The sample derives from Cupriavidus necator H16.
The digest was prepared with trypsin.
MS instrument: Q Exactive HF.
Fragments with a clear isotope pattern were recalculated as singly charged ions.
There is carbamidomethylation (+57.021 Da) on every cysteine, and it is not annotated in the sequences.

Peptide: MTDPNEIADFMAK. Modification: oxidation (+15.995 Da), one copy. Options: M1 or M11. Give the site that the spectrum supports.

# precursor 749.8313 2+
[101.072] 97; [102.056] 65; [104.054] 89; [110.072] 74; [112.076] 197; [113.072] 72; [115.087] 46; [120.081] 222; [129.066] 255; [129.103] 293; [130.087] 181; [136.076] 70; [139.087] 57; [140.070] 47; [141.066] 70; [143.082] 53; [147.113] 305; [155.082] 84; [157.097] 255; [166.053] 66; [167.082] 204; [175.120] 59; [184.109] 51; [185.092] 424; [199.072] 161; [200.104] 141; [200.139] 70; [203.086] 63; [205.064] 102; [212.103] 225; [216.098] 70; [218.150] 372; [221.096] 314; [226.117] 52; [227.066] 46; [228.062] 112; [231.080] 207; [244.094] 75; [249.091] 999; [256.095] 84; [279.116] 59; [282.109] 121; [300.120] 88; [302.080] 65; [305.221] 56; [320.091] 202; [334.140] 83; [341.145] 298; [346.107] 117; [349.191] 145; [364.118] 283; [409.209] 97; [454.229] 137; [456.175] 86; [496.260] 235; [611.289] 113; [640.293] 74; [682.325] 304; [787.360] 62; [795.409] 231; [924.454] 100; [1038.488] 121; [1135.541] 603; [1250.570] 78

The site that agrees with b2 at 249.091, y6 at 682.325 and y10 at 1135.541 is M1 and not M11. M1 is the site: M[+15.9949]TDPNEIADFMAK.

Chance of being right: 0.99
Fragment annotation: 102.06: Imm-E; 104.05: Imm-M; 120.08: Imm-F; 129.10: y1-H2O; 130.09: y1-NH3; 147.11: y1; 184.11: internal-PN-CO; 185.09: b2-CH4SO; 200.14: y2-H2O; 203.09: internal-MA; 212.10: internal-PN; 216.10: internal-NE-CO; 218.15: y2; 221.10: a2; 231.08: b2-H2O; 244.09: internal-NE; 249.09: b2; 279.12: internal-FM; 300.12: b3-CH4SO; 334.14: internal-ADF; 341.15: internal-PNE; 346.11: b3-H2O; 349.19: y3; 364.12: b3; 454.23: internal-PNEI; 456.18: internal-DPNE; 496.26: y4; 611.29: y5; 640.29: internal-PNEIAD; 682.33: y6; 795.41: y7; 924.45: y8; 1038.49: y9; 1135.54: y10; 1250.57: y11